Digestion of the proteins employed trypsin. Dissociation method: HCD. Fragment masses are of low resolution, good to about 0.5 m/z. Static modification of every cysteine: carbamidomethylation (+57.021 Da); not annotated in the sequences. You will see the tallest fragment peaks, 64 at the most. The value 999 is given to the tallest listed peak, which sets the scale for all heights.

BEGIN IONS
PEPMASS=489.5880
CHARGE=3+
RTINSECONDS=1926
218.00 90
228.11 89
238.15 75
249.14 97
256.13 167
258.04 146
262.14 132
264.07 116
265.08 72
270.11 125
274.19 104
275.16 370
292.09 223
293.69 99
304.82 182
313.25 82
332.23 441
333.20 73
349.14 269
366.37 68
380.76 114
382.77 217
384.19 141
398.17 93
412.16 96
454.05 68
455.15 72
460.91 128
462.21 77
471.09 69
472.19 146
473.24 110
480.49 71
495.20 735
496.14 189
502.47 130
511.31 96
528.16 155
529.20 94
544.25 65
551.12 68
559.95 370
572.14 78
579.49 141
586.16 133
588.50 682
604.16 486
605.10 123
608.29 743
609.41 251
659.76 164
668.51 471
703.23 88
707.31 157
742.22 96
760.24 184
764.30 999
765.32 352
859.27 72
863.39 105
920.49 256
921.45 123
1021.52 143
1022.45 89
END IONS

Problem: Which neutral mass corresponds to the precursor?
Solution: Take the m/z, subtract 1.00728, multiply what remains by 3, and you get 1465.742 Da.

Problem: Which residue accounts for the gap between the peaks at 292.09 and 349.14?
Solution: With a residue mass of 57.02, glycine (G) matches the gap of 57.05.

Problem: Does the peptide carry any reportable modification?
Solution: No.

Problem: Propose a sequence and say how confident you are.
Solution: MCGPTGVGVLYGKK [99%]

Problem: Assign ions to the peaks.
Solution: 264.07 [a2], 275.16 [y2], 292.09 [b2], 304.82 [y5++], 332.23 [y3], 349.14 [b3], 380.76 [b8++], 382.77 [y7++], 460.91 [y9++], 495.20 [y4], 496.14 [y4 isotope], 511.31 [y10++], 559.95 [y11++], 586.16 [b6-H2O], 588.50 [y12++], 604.16 [b6], 605.10 [b6 isotope], 608.29 [y5], 609.41 [y5 isotope], 668.51 [y13++], 703.23 [b7], 707.31 [y6], 742.22 [b8-H2O], 760.24 [b8], 764.30 [y7], 765.32 [y7 isotope], 859.27 [b9], 863.39 [y8], 920.49 [y9], 921.45 [y9 isotope], 1021.52 [y10], 1022.45 [y10 isotope]

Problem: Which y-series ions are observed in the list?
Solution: y2, y3, y4, y5, y6, y7, y8, y9, y10, y11, y12 and y13.

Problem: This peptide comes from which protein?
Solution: Cysteine desulfurase SufS (sufS, O32164), residues 225 to 238.